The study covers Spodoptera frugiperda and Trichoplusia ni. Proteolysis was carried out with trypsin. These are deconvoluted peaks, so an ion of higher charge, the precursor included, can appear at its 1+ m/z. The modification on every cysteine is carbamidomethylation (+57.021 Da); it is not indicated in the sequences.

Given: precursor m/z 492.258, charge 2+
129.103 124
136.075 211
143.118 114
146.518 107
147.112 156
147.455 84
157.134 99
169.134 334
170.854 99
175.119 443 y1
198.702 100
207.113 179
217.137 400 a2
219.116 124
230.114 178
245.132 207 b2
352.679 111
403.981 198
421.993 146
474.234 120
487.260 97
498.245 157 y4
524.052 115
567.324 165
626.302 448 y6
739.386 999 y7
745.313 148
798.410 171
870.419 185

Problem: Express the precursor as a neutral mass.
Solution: 982.501 Da, from (m/z − 1.00728) × 2.

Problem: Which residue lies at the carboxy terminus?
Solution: R (arginine).

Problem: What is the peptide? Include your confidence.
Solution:
* LMLAGDAHR (98%)

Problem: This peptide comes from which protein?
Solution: Acetyl-CoA carboxylase isoform X1 (LOC118280471, A0A9R0E1S2, Spodoptera frugiperda), residues 1963 to 1971; number of other genes with the same peptide: 1.